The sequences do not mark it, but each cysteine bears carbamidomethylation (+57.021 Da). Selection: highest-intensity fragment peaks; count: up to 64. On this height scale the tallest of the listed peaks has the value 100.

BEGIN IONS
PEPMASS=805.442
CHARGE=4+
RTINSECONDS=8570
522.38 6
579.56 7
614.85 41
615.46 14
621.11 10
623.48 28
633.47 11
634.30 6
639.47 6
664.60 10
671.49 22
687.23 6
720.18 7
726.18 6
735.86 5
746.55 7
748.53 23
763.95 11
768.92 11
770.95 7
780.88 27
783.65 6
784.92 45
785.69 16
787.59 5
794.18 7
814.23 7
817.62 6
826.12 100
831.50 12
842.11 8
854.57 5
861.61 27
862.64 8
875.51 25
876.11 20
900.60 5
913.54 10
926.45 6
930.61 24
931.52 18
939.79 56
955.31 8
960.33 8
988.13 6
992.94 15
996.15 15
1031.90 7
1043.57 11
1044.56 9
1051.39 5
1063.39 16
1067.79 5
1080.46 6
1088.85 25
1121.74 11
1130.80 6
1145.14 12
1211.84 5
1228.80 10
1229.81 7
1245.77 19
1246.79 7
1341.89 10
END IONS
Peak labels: 633.47 = y5, 748.53 = y6, 861.61 = y7, 1245.77 = y11, 623.48 = y11++, 826.12 = y15++, 875.51 = y16++, 939.79 = y17++, 996.15 = y18++, 664.60 = y18+++, 1031.90 = y19++, 1088.85 = y20++, 1145.14 = y21++, 763.95 = y21+++, 831.50 = b8, 930.61 = b9, 1228.80 = b12, 614.85 = b12++, 1341.89 = b13, 671.49 = b13++, 784.92 = b15++, 842.11 = b17++, 615.46 = y5-H2O, 913.54 = b9-NH3, 862.64 = y7 13C, 931.52 = b9 13C, 1229.81 = b12 13C, 1246.79 = y11 13C
Peptide matches: {"LALQNAGYVINAIQVGGYKPSTVIDFEIPK": 0.99}
Calculated monoisotopic mass: 3217.7387 Da
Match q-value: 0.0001
Order not fixed by the main ion series: L1-Y8, Y18-K19, P20-V23, F26-K30

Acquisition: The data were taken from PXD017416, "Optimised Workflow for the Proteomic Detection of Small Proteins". The sample material stems from Bacillus subtilis subsp. subtilis str. 168. The protein sample was treated with trypsin for digestion. Dissociation method: CID. Low-resolution MS/MS; allow 0.5 m/z on fragment masses.